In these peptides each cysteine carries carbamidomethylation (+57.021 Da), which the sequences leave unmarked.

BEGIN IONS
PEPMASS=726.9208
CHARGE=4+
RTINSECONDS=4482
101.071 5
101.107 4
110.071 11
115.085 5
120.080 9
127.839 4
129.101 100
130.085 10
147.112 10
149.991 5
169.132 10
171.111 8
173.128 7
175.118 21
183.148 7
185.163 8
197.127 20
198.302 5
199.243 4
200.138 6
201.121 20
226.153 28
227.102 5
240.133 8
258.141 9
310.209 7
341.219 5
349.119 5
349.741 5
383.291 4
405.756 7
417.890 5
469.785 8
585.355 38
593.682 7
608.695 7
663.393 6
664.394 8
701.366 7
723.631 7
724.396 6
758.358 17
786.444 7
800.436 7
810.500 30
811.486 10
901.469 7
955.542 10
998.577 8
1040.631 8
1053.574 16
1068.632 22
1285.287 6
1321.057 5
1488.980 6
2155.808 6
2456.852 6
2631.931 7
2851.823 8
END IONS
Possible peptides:
1) VVRELTSLGLKEAKDLVDGAPKPVLEK, 90%
PTMs: none | Elemental formula: C130H226N34O40 | Monoisotopic mass: 2903.6696 Da | Share of listed intensity explained: 45% | Backbone bonds with an ion: 8 of 26 | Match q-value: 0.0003 | From protein: Large ribosomal subunit protein bL12 (rplL, P41102) | Location: 78-104 | Precursor neutral mass: 2903.654 Da | Residues the ladder does not order: V1-G9, K11-E12, A13-V17, G19-A20, P21-K22, P23-E26
What each peak is: 147.112 -> y1; 585.355 -> y5; 810.500 -> y7; 405.756 -> y7++; 469.785 -> y9++; 1053.574 -> y10; 955.542 -> b9; 1068.632 -> b10; 663.393 -> b12++; 129.101 -> y1-H2O; 130.085 -> y1-NH3; 258.141 -> y2-H2O; 1040.631 -> a10; 310.209 -> internal-PVL; 664.394 -> internal-PKPVLE; 101.107 -> imm K

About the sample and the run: Biological source: Streptomyces coelicolor A3(2). Sample details: strain: A3(2); material: 70S ribosome fraction; genotype: wild type; treatment: untreated. Protease for the digest: trypsin. Fragmentation was carried out by HCD, with Q Exactive as the instrument.